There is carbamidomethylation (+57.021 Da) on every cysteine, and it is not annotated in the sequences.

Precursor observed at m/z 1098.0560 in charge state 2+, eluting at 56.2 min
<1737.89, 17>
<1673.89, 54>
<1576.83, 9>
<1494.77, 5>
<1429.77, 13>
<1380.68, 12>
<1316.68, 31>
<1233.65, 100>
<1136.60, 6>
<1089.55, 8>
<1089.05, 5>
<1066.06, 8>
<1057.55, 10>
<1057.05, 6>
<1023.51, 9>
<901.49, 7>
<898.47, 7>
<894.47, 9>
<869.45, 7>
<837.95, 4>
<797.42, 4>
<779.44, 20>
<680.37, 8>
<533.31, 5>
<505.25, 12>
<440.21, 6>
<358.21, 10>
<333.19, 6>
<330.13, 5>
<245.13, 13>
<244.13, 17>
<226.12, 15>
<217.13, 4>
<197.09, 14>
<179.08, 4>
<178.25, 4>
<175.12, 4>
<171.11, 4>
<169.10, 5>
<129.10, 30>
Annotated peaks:
y1 +R	175.12
y3 +TG	333.19
y5 +SI	533.31
y6 +F	680.37
y7 +V	779.44
y8 +D	894.47
y9 +E	1023.51
y10 +I	1136.60
y11 +P	1233.65
y12 +M[+15.9949]	1380.68
y15 +PFL	1737.89
y15^2	869.45
b3 +[+42.0106]-ATD	330.13
y12-64	1316.68
y13-64	1429.77
y14-64	1576.83
y15-64	1673.89
b2-18	197.09
b4-18	440.21
b7-18	797.42
b8-64	898.47
p-64^2	1066.06
p-18^2	1089.05
p-17^2	1089.55
PF-28 internal	217.13
DK internal	244.13
PF internal	245.13
PFL internal	358.21
PFLM[+15.9949] internal	505.25
Suggested sequence: [+42.0106]-ATDKPFLM[+15.9949]PIEDVFSITGR [probable]
Theoretical neutral mass: 2194.0980 Da
Error: -0.3 ppm
Share of listed intensity explained: 82%
Bonds covered: 12 of 18
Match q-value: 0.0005
Source protein: Elongation factor Tu (tuf, A0A2G9IHV0)

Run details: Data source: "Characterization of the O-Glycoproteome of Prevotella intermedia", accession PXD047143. organism=Prevotella intermedia ATCC 25611 = DSM 20706. Proteins were cut into peptides with trypsin. Tandem mass spectra were obtained on Orbitrap Fusion Lumos.